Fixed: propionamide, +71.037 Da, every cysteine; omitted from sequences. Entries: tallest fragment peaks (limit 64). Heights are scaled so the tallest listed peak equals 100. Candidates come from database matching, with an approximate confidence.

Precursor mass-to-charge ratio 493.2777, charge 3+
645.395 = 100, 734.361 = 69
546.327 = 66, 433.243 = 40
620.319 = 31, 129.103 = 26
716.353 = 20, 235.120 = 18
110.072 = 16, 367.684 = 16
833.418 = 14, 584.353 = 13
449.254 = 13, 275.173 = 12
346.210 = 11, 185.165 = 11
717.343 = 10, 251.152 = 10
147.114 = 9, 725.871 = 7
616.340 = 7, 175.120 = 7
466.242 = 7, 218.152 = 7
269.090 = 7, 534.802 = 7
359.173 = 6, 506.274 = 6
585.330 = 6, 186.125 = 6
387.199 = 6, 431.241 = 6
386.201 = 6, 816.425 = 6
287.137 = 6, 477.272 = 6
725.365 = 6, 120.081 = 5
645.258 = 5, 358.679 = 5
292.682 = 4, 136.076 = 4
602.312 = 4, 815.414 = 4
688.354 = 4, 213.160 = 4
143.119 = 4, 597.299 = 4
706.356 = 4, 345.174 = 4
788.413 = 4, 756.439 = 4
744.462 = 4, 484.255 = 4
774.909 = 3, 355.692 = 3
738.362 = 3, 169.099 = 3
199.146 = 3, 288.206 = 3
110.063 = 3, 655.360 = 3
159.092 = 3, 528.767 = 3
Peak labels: 147.11 is y1 +K; 218.15 is y2 +A; 275.17 is y3 +G; 346.21 is y4 +A; 433.24 is y5 +S; 546.33 is y6 +I; 645.40 is y7 +V; 744.46 is y8 +V; 235.12 is b2 +HP; 449.25 is b4 +TI; 506.27 is b5 +G; 620.32 is b6 +N; 734.36 is b7 +N; 367.68 is b7 2+; 129.10 is y1-H2O; 431.24 is b4-H2O; 602.31 is b6-H2O; 716.35 is b7-H2O; 717.34 is b7-NH3; 358.68 is b7-H2O 2+; 359.17 is b7-NH3 2+; 815.41 is b8-H2O; 185.17 is internal-VI-CO; 199.15 is internal-VV; 213.16 is internal-VI; 287.14 is internal-SAGA; 597.30 is internal-PTIGNN; 110.07 is imm. H
Top hit: HPTIGNNVVISAGAK
How sure: 0.99
Could also be: none in contention
Modifications: none
Formula: C64H108N20O20
Theoretical neutral mass: 1476.8049 Da
Matched intensity: 73%
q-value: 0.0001

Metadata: The sample was obtained from Desulfofundulus sp. TPOSR. Recorded for this sample: strain: TPOSR (DSM 110707); genome: GCF_011393055.1; material: cells; treatment: lactate (20 mM) as electron donor; time: mid-exponential phase. Proteins were digested with trypsin. Instrument: Orbitrap Exploris 480; fragmentation: HCD.